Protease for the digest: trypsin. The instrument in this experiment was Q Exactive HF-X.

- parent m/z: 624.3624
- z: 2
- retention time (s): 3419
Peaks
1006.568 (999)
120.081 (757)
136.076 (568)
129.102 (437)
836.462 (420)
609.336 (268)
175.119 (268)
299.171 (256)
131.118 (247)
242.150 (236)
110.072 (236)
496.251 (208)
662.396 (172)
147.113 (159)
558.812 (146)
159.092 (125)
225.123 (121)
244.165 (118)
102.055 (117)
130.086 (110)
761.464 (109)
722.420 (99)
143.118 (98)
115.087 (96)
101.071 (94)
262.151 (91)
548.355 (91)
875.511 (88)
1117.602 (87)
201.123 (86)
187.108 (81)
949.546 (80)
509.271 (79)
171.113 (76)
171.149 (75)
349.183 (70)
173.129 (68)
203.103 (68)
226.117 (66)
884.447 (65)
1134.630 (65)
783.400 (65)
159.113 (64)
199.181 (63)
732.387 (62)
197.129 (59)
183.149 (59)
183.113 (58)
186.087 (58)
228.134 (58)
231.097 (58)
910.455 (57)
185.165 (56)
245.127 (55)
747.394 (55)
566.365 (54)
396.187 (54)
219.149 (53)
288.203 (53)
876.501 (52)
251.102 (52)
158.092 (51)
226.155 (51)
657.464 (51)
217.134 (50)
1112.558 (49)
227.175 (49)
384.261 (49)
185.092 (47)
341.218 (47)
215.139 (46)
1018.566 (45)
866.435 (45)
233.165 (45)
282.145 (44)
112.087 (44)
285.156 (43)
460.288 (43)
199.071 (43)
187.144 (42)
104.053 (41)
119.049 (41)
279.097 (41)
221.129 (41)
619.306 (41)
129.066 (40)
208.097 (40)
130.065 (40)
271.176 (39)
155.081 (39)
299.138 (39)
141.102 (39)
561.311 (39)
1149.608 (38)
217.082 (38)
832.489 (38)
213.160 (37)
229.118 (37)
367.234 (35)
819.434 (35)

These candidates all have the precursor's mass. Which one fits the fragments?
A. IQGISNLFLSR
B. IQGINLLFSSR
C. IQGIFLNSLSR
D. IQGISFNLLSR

It's B: IQGINLLFSSR.

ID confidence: near certain, 99%
Explained peaks: 1006.57 y(9); 120.08 imm(F); 836.46 y(7); 609.34 y(5); 175.12 y(1); 299.17 b(3); 242.15 b(2); 496.25 y(4); 558.81 y(10)-18(2+); 225.12 b(2)-17; 722.42 y(6); 143.12 int. GI-28; 101.07 imm(Q); 262.15 y(2); 1117.60 y(10)-17; 949.55 y(8); 509.27 b(5)-17; 171.11 int. GI; 349.18 y(3); 1134.63 y(10); 199.18 int. LL-28; 186.09 int. QG; 228.13 int. IN; 245.13 y(2)-17; 158.09 y(1)-17; 227.18 int. LL; 341.22 int. INL; 282.15 b(3)-17; 112.09 imm(R-17); 285.16 int. GIN; 271.18 a(3); 819.43 y(7)-17